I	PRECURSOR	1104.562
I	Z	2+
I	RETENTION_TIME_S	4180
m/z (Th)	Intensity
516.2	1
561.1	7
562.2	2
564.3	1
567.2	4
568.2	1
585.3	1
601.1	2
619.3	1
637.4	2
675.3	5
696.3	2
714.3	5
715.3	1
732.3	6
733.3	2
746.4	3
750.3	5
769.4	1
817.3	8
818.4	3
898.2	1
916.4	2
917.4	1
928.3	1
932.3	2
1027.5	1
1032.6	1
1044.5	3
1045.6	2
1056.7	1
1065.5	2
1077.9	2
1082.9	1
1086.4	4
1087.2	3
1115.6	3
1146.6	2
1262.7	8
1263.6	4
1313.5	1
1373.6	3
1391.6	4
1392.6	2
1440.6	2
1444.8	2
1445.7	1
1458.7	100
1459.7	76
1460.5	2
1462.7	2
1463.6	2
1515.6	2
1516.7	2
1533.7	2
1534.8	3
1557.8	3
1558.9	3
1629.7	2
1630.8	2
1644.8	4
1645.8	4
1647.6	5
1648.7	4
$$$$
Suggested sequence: ITDSFSVPVFAQVAANPSTEK
Reliability: 0.99
Modified residues: none
Explained intensity: 82%
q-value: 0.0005
Order not shown by the fragments: I1-F5, P8-V9, Q12-V13, P17-K21
Peak annotations: 1458.7 y14; 1459.7 y14+i; 1262.7 y12; 817.3 y8; 561.1 y5; 732.3 b7-H2O; 750.3 b7; 1647.6 b16; 675.3 y6; 1263.6 y12+i; 1644.8 y16; 1648.7 b16+i; 1645.8 y16+i; 1391.6 b13; 1115.6 y11; 1557.8 y15; 1044.5 y10; 746.4 y7; 818.4 y8+i; 1373.6 b13-H2O; 1558.9 y15+i; 1392.6 b13+i; 1440.6 y14-H2O; 1516.7 b15-NH3; 1629.7 b16-H2O; 1462.7 b14; 1533.7 b15; 1045.6 y10+i; 1463.6 b14+i; 562.2 y5+i; 733.3 b7-H2O+i

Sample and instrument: Proteolysis: trypsin. Fragment spectra were generated by CID and measured on LTQ Orbitrap Velos. Fragments were measured at unit resolution, so match them within 0.5 m/z.